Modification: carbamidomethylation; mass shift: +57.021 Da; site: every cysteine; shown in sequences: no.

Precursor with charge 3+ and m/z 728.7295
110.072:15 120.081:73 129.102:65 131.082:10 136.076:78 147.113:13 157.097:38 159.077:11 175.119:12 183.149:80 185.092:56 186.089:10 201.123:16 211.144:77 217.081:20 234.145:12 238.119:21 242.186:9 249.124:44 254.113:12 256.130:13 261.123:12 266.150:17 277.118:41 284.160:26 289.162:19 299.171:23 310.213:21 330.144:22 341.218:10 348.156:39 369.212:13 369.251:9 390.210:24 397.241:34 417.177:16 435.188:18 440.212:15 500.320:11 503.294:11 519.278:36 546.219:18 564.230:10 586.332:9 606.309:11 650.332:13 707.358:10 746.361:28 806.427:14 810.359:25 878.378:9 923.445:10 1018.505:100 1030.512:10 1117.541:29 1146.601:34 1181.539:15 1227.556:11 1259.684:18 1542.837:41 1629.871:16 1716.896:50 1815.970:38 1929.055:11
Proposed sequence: ASPLVSSPSVIKPDVTSPSTSK
ID confidence: near certain
Not ruled out: -
PTMs: none | Theoretical neutral mass: 2183.1685 Da | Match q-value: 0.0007 | Stretches of unproven order: A1-S2, P8-V10, P13-D14, P18-T20
Matched peaks:
y1 147.113
y2 234.145
y5 519.278
y6 606.309
y7 707.358
y8 806.427
y10 1018.505
y11 1146.601
y12 1259.684
y15 1542.837
y16 1629.871
y17 1716.896
y18 1815.970
y19 1929.055
b2 159.077
b3 256.130
b4 369.212
y1-H2O 129.102
b3-H2O 238.119
a2 131.082
a4 341.218
int. PSV-H2O 266.150
int. PSV 284.160
int. PLV 310.213

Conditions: The study covers Spodoptera frugiperda and Trichoplusia ni. The enzyme used for digestion was trypsin. Charge deconvolution was applied to those fragments whose charge was readable.